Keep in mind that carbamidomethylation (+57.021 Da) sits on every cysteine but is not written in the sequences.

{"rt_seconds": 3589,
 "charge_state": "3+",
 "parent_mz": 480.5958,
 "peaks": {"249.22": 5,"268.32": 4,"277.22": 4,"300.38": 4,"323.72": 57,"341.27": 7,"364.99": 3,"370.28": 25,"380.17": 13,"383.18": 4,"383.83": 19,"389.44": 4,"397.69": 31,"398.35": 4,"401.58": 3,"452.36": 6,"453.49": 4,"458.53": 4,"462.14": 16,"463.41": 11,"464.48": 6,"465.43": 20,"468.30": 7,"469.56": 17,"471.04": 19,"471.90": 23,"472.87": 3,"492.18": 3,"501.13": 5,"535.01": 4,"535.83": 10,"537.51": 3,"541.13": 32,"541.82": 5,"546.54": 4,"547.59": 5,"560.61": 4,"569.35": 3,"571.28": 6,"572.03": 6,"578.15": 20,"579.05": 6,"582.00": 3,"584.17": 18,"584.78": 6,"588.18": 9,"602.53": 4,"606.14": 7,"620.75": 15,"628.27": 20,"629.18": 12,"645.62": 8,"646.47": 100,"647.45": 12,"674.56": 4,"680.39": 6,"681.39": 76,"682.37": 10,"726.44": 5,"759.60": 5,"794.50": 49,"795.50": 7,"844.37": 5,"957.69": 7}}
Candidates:
1) NDK(+8.01)SDLIYISQK(+8.01) | 99%
Monoisotopic mass: 1438.7639 Da | Matched intensity: 55% | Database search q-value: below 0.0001 | Protein match: Protein translocase subunit SecA 1 (secA1, A6QF62) | Species: Staphylococcus aureus | Neutral mass: 1438.766 Da | Residues whose order the peaks leave open: N1-D2, K3-L6, S10-K12
Explained peaks: 323.72 = y5++, 341.27 = b6++, 370.28 = y3, 380.17 = y6++, 397.69 = b7++, 465.43 = y4-H2O, 535.83 = b9++, 606.14 = y10++, 628.27 = y5-H2O, 646.47 = y5, 647.45 = y5 isotope, 681.39 = b6, 682.37 = b6 isotope, 759.60 = y6, 794.50 = b7, 795.50 = b7 isotope, 957.69 = b8

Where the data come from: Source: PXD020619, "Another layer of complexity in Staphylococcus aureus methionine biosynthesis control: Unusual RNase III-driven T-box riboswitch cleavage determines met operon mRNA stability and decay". Sample origin: Staphylococcus aureus subsp. aureus str. Newman. Protein cleavage by trypsin. Dissociation method: CID. Expect fragment mass errors of up to 0.5 m/z.